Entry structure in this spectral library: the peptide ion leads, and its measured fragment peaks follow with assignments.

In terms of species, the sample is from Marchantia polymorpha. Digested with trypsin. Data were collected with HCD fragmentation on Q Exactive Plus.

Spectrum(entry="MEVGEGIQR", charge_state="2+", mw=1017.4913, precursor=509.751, mz=[101.071, 102.055, 104.053, 110.071, 112.087, 120.081, 129.102, 130.086, 136.075, 143.118, 147.112, 157.097, 158.092, 159.076, 169.133, 170.063, 171.091, 171.111, 173.129, 175.119, 180.102, 183.112, 183.149, 185.165, 187.071, 188.073, 197.128, 201.123, 204.134, 211.108, 215.138, 232.139, 233.095, 261.089, 261.119, 286.146, 288.202, 303.173, 360.156, 434.122, 436.675, 441.670, 471.593, 473.281, 478.198, 567.314, 577.270, 588.344, 592.325, 600.368, 602.324, 656.360, 658.359, 659.346, 706.880, 758.416, 775.291, 775.414, 776.420, 787.427, 791.395, 869.449, 887.454, 904.472], i=[5.0, 4.3, 40.2, 4.3, 3.4, 4.9, 18.4, 6.0, 9.6, 23.8, 14.3, 3.2, 5.6, 4.3, 3.7, 5.5, 4.2, 11.7, 3.3, 25.8, 13.2, 4.7, 5.6, 4.8, 5.4, 25.9, 4.2, 6.4, 5.9, 5.1, 5.5, 9.4, 63.0, 78.7, 3.6, 5.7, 4.8, 3.8, 4.2, 4.8, 6.1, 5.8, 3.0, 27.7, 9.0, 3.1, 3.5, 3.1, 3.0, 4.5, 8.8, 5.8, 9.8, 85.9, 6.5, 100.0, 4.6, 5.7, 7.4, 5.0, 3.1, 5.5, 22.6, 3.4], ion=["Imm-Q", "Imm-E", "Imm-M", "", "Imm-R-NH3", "", "int VG-CO", "", "", "int GI-CO", "", "int VG", "y1-NH3", "int GE-CO", "", "", "", "int GI", "", "y1", "", "", "", "", "int GE", "", "", "", "", "", "", "", "a2", "b2", "", "y2-NH3", "", "y2", "b3", "", "", "", "", "y4", "", "", "", "", "", "", "y5", "", "", "y6", "", "y7", "", "", "", "", "", "y8-H2O", "y8", ""])
Conf.: 0.99

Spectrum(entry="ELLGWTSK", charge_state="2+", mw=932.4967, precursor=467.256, mz=[102.055, 118.485, 125.927, 129.066, 129.102, 130.065, 130.086, 131.879, 136.075, 141.065, 143.117, 147.113, 159.091, 170.117, 170.789, 171.112, 189.272, 197.128, 199.180, 210.669, 215.139, 216.112, 216.136, 225.123, 234.144, 243.133, 244.108, 244.165, 249.159, 255.143, 267.029, 277.152, 291.168, 310.210, 317.180, 327.144, 335.192, 338.207, 345.153, 346.191, 357.190, 395.227, 399.214, 401.176, 414.175, 428.260, 458.242, 521.270, 543.282, 553.312, 557.327, 560.279, 578.292, 581.309, 629.283, 650.825, 656.373, 673.368, 691.375, 712.323, 730.331, 769.454, 804.455, 843.417], i=[4.5, 1.4, 1.4, 3.5, 11.2, 2.7, 5.4, 1.4, 9.8, 4.3, 1.9, 13.3, 15.4, 2.3, 1.7, 5.3, 1.4, 36.2, 3.4, 1.5, 66.6, 4.0, 5.3, 9.6, 22.9, 16.6, 7.9, 19.1, 10.4, 2.5, 1.3, 3.0, 2.2, 2.2, 2.9, 2.3, 40.6, 9.4, 4.5, 11.4, 2.7, 3.3, 2.4, 2.2, 4.1, 5.6, 3.9, 17.6, 2.7, 2.2, 4.6, 4.1, 100.0, 2.3, 6.1, 1.6, 12.0, 2.6, 57.0, 2.9, 4.4, 2.2, 2.7, 4.3], ion=["a1", "", "", "", "y1-H2O", "", "y1-NH3", "", "", "", "int LG-CO", "y1", "Imm-W", "", "", "int LG", "", "", "", "", "a2", "int GW-CO", "y2-H2O", "b2-H2O", "y2", "b2", "int GW", "", "", "", "", "", "", "", "y3-H2O", "int GWT-H2O", "y3", "b3-H2O", "int GWT", "y6++", "int LGW", "b4-H2O", "", "", "", "", "", "y4", "", "", "", "y5-H2O", "y5", "b5-H2O", "", "", "", "y6-H2O", "y6", "", "", "", "y7", ""])
Conf.: 0.99

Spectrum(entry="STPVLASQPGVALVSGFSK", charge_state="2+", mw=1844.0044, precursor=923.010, mz=[117.956, 129.102, 147.113, 157.096, 169.133, 185.128, 189.086, 197.128, 201.086, 201.123, 205.100, 214.155, 233.094, 234.144, 268.128, 286.137, 310.211, 348.123, 353.255, 357.213, 367.194, 381.248, 385.207, 413.165, 432.247, 438.234, 450.270, 462.269, 468.282, 480.279, 498.290, 525.264, 533.306, 537.338, 551.316, 569.327, 578.326, 596.337, 620.339, 624.329, 638.348, 658.338, 737.418, 759.384, 766.403, 784.418, 808.453, 820.457, 828.967, 872.464, 959.499, 964.544, 1043.575, 1058.570, 1061.594, 1171.631, 1172.621, 1187.604, 1189.648, 1258.660, 1267.133, 1276.686, 1347.723, 1460.812], i=[5.1, 5.7, 3.4, 6.6, 15.7, 2.5, 2.5, 20.4, 2.9, 2.5, 8.5, 2.5, 4.2, 4.6, 8.5, 4.4, 18.0, 4.0, 2.7, 4.7, 5.6, 13.8, 11.6, 3.6, 3.4, 3.9, 3.0, 4.1, 4.6, 7.4, 8.0, 14.9, 8.1, 3.4, 8.7, 6.1, 4.1, 9.6, 2.8, 7.2, 4.3, 16.5, 5.3, 9.7, 4.8, 3.2, 9.4, 2.6, 15.0, 4.3, 10.3, 4.4, 2.4, 4.7, 100.0, 2.7, 9.0, 3.1, 8.4, 3.3, 3.1, 31.6, 27.3, 13.7], ion=["", "y1-H2O", "y1", "int GV", "int PV-CO", "int LA", "b2", "int PV", "", "", "", "", "", "y2", "b3-H2O", "b3", "int PVL", "", "", "a4", "b4-H2O", "int PVLA", "b4", "", "", "y4", "", "", "int PVLAS", "b5-H2O", "b5", "y5", "", "int PGVALV", "b6-H2O", "b6", "", "int PVLASQ", "", "y6", "b7-H2O", "", "y7", "", "b8-H2O", "b8", "y8", "y17-NH3++", "y17++", "", "", "y10", "", "", "y11", "", "y12-NH3", "", "y12", "", "", "y13", "y14", "y15"])
Conf.: 0.99

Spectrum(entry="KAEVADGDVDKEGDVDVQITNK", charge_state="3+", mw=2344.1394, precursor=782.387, mz=[129.102, 130.086, 136.075, 147.113, 155.081, 173.092, 200.139, 201.087, 226.119, 244.129, 249.159, 261.155, 277.154, 291.166, 329.181, 362.203, 364.149, 420.207, 428.250, 449.238, 475.285, 499.287, 543.715, 600.252, 603.346, 605.288, 614.315, 629.304, 649.790, 673.366, 681.788, 702.416, 715.322, 720.315, 776.379, 776.712, 780.400, 786.361, 817.435, 822.372, 866.420, 867.344, 868.349, 885.438, 916.506, 923.935, 935.939, 959.456, 1000.454, 1008.991, 1021.418, 1022.422, 1068.402, 1069.386, 1073.508, 1085.412, 1086.421, 1088.558, 1109.024, 1135.501, 1198.508, 1199.505, 1217.603, 1362.570], i=[100.0, 6.6, 87.8, 17.3, 7.3, 26.3, 9.3, 64.7, 11.3, 15.4, 38.1, 17.7, 11.2, 24.8, 7.6, 27.0, 57.0, 11.7, 11.8, 6.5, 13.8, 6.4, 6.8, 9.3, 11.2, 18.8, 12.0, 13.4, 7.0, 8.2, 26.4, 13.6, 12.8, 16.7, 6.1, 18.8, 7.2, 15.3, 15.3, 20.1, 12.8, 14.4, 17.6, 11.5, 10.4, 9.0, 10.1, 16.8, 18.2, 14.0, 9.2, 18.6, 11.8, 18.5, 18.3, 21.9, 44.3, 26.0, 18.3, 10.3, 8.7, 23.8, 14.9, 12.7], ion=["y1-H2O", "y1-NH3", "", "y1", "", "y3-NH3++", "b2", "int AE", "", "y2-NH3", "", "y2", "", "", "b3", "y3", "", "", "b4", "", "y4", "b5", "", "", "y5", "", "b6", "b12++", "", "", "", "y6", "b14++", "", "p-H2O+++", "p-NH3+++", "y14++", "b8", "y7", "b16++", "y16++", "", "", "b9", "y8", "y17++", "b18++", "y18++", "b10", "y19++", "", "", "", "", "y20++", "", "", "y10", "y21++", "", "", "", "y11", ""])
Conf.: 0.99